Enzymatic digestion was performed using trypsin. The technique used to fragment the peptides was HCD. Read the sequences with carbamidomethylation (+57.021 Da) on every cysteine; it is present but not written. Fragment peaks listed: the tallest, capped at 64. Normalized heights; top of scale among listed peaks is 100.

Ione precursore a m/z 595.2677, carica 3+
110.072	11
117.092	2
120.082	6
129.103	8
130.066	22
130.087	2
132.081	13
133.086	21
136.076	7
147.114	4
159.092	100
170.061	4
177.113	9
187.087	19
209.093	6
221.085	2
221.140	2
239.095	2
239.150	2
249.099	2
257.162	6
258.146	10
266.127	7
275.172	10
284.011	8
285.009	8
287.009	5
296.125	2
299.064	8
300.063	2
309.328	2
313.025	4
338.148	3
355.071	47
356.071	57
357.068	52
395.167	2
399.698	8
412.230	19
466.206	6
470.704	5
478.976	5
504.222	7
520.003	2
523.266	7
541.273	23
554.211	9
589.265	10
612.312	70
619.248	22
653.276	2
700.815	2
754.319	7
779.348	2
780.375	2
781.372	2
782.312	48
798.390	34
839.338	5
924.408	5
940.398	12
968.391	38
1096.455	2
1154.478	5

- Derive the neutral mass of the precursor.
  The neutral mass is 1782.781 Da, from (m/z − 1.00728) × 3.

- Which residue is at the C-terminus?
  Lysine (K)

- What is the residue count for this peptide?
  Length: 14 residues.

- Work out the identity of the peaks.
  y1 +K	147.114
y2 +Q	275.172
y3 +H	412.230
y4 +E	541.273
y5 +A	612.312
y6 +W	798.390
y6(2+)	399.698
y12(2+)	779.348
y1-H2O	129.103
y1-NH3	130.087
y2-H2O	257.162
y2-NH3	258.146
y4-H2O	523.266
y6-H2O	780.375
b2-H2O	209.093
b3-H2O	296.125
b5-H2O	504.222
b6-H2O	619.248
b7-H2O	782.312
b8-H2O	968.391
b9-H2O	1154.478
precursor-H2O(3+)	589.265
int(HQ)	266.127
int(AEH)	338.148
int(EHQ)	395.167
int(AEHQ)	466.206
immonium H	110.072
immonium Y	136.076
immonium W	159.092

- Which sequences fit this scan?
  EPSAHDYWWAEHQK (confidence 99%)

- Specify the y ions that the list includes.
  y1, y2, y3, y4, y5, y6 and y12.

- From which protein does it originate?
  DNA-dependent metalloprotease SPRTN (SPRTN, Q9H040), residues 190 to 203.

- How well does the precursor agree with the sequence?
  +3.5 ppm, based on a calculated m/z of 595.2656.

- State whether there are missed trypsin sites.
  There are none.